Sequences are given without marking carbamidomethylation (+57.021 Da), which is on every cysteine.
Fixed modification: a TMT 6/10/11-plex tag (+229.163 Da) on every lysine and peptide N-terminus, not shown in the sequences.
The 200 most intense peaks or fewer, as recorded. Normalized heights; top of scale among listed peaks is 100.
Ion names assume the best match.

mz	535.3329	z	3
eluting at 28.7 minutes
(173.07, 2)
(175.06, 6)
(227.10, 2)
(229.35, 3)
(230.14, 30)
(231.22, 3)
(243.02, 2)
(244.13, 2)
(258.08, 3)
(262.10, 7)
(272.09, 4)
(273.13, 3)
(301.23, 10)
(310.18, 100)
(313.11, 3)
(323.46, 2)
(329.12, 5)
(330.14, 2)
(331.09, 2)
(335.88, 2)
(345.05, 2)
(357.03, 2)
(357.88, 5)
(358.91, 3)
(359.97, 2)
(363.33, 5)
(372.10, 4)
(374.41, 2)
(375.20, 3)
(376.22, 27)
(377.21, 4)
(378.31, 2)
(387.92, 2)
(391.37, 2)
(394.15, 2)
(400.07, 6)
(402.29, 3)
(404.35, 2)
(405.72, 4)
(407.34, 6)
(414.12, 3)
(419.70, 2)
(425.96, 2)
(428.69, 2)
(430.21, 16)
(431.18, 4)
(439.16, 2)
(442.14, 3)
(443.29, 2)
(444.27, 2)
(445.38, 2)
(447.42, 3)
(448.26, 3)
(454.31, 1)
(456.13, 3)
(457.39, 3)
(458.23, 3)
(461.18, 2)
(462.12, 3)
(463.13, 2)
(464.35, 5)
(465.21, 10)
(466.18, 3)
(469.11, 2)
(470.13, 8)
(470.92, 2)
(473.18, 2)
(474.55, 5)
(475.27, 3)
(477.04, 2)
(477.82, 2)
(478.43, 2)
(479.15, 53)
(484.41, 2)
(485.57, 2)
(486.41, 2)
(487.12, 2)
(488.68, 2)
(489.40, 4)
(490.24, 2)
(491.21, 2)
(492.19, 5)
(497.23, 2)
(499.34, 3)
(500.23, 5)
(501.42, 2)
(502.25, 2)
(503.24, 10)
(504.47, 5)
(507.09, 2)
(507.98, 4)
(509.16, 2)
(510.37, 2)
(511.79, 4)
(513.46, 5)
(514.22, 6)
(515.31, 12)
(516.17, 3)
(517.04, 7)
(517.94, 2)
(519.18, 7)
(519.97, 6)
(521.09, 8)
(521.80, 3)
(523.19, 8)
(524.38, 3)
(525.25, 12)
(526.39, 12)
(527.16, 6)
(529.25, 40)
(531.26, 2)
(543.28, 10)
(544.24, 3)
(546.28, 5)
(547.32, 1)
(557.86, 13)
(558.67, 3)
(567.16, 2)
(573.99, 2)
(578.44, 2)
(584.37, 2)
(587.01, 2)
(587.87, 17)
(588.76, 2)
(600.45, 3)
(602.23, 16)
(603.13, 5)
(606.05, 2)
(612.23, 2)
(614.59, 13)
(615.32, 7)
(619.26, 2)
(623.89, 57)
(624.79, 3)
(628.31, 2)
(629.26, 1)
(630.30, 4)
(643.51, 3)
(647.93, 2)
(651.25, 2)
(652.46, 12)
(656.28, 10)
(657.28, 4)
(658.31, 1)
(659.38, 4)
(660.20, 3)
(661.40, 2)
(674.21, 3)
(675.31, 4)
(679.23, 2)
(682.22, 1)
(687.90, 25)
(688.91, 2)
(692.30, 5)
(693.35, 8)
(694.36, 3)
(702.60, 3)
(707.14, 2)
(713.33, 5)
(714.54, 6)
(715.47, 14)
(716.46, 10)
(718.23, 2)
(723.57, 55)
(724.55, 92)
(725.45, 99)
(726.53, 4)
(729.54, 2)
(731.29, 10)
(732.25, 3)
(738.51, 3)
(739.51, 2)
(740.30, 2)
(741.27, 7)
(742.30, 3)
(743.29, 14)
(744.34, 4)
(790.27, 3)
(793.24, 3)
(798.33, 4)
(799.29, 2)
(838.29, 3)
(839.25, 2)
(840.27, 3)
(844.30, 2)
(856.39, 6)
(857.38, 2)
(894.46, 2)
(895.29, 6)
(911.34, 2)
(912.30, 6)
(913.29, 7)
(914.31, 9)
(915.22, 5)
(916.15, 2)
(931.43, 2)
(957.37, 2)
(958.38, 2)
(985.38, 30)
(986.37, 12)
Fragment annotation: 376.22 y1, 310.18 y3^2, 587.87 y8^2, 652.46 y9^2, 301.23 b1, 430.21 b2, 543.28 b3, 656.28 b4, 743.29 b5, 985.38 b7, 614.59 b9^2, 602.23 y3-NH3, 731.29 y4-NH3, 525.25 b3-H2O, 515.31 a3 or y2-NH3, 529.25 precursor-H2O^3, 377.21 y1 M+1, 544.24 b3 M+1, 603.13 y3-NH3 M+1, 657.28 b4 M+1, 732.25 y4-NH3 M+1, 744.34 b5 M+1, 986.37 b7 M+1
Peptide matches: {"AEILSLESRK": "99%"}
Modified residues: only the fixed ones; Formula: C65[13C]8H128N16[15N]2O21; Calculated monoisotopic mass: 1602.9711 Da; Precursor mass error: +3.6 ppm; Bond coverage: 7 of 9; Order not shown by the fragments: L6-E7, S8-R9

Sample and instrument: The sample originates from Homo sapiens. The sample: material: cultured cells (cell lysate); medium: RPMI with 10% FBS. Digestion enzyme: trypsin. Mass spectrometer Orbitrap Fusion Lumos, fragmentation CID. Fragments were measured at unit resolution, so match them within 0.5 m/z.